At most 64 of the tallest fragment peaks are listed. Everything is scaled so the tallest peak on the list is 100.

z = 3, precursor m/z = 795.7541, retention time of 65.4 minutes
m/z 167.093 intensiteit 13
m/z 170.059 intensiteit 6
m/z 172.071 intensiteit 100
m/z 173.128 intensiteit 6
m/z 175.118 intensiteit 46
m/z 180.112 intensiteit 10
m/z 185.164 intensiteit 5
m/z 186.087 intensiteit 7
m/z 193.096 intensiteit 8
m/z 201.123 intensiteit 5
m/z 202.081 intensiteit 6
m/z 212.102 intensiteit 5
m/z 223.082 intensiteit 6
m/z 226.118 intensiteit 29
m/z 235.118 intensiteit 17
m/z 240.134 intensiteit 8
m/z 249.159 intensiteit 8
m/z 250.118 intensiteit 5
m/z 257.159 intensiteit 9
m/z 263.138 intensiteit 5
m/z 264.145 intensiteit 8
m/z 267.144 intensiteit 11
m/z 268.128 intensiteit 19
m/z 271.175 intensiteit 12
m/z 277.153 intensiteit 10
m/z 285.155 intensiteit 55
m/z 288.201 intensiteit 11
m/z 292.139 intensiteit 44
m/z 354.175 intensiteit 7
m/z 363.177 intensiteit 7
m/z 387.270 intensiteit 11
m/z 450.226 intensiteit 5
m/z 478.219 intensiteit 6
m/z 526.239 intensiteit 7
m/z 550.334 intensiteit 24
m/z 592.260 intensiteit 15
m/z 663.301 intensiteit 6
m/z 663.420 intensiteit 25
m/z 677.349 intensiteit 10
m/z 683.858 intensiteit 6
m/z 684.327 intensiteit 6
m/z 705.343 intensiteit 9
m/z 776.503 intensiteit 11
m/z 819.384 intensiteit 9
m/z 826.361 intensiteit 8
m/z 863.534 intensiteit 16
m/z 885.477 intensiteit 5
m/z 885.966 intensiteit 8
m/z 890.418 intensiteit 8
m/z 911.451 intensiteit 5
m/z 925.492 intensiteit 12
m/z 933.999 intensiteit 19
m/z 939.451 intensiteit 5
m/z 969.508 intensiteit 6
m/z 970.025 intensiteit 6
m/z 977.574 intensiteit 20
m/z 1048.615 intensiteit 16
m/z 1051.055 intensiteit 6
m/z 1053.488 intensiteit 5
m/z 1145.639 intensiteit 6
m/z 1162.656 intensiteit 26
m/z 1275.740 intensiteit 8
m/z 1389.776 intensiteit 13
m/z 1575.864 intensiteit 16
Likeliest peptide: NGIYAPH[+57.0215]WNINANSLLYVIR - 90%
Modified residues: carbamidomethylation on H7
Matched intensity: 76%
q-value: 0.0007
Identified fragments: 172.07 -> b2; 173.13 -> internal-SL-CO; 175.12 -> y1; 186.09 -> internal-NA; 201.12 -> internal-SL; 202.08 -> internal-NS; 249.16 -> internal-IY-CO; 257.16 -> a3; 263.14 -> internal-YV; 264.15 -> internal-PH[+57.0215]-CO; 267.14 -> b3-H2O; 268.13 -> b3-NH3; 271.18 -> y2-NH3; 277.15 -> internal-IY; 285.16 -> b3; 288.20 -> y2; 292.14 -> internal-PH[+57.0215]; 363.18 -> internal-APH[+57.0215]; 387.27 -> y3; 478.22 -> internal-PH[+57.0215]W; 526.24 -> internal-YAPH[+57.0215]; 550.33 -> y4; 592.26 -> internal-PH[+57.0215]WN; 663.42 -> y5; 705.34 -> internal-PH[+57.0215]WNI; 776.50 -> y6; 819.38 -> internal-PH[+57.0215]WNIN; 863.53 -> y7; 885.48 -> y14(2+); 925.49 -> y15-NH3(2+); 934.00 -> y15(2+); 977.57 -> y8; 1048.62 -> y9; 1051.06 -> y17(2+); 1145.64 -> y10-NH3; 1162.66 -> y10; 1275.74 -> y11; 1389.78 -> y12; 1575.86 -> y13

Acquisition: The proteins underwent trypsin digestion. Fragmentation mode: HCD.